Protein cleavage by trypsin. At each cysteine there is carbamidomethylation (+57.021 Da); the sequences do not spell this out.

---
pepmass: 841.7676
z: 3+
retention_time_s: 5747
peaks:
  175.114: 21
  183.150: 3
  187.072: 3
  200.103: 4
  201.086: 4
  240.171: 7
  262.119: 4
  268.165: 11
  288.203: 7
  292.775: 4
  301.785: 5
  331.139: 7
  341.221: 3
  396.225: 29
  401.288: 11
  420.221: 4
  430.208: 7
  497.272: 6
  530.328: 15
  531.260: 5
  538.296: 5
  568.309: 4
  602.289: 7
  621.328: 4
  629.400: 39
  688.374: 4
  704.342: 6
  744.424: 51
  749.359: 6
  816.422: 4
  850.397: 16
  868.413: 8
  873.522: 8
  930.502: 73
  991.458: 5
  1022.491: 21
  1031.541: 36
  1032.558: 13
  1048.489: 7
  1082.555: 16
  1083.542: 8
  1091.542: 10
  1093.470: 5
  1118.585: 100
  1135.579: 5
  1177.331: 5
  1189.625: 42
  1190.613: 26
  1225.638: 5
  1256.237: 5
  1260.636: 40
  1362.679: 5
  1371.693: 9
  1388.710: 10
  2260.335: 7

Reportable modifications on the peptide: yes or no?
Negative.

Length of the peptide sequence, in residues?
Residues: 24.

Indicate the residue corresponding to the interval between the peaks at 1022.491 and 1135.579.
Observed difference: 113.088. Matching residue: leucine or isoleucine (L/I). Residue mass: 113.084.

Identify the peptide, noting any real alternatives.
FGGSVTAFTPGIQAASTWDVELIR (prob. 99%)

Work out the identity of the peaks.
1118.585: y9+
930.502: y7+
744.424: y6+
1189.625: y10+
629.400: y5+
1031.541: y8+
396.225: int. PGIQ
1022.491: b11+
850.397: b9-H2O+
530.328: y4+
401.288: y3+
268.165: int. PGI
1388.710: y12+
1371.693: y12-NH3+
868.413: b9+
430.208: b5-H2O+
602.289: b7-H2O+
331.139: b4-H2O+
288.203: y2+
749.359: b8-H2O+
1135.579: b12+
531.260: b6-H2O+
538.296: int. PGIQAA
262.119: b3+
200.103: int. QA

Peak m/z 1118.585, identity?
The m/z 1118.585 peak is y9+, meaning the last 9 residues (STWDVELIR), charge 1+.

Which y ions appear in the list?
y2, y3, y4, y5, y6, y7, y8, y9, y10 and y12.

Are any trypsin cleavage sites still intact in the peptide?
No.

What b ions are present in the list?
b3, b9, b11 and b12.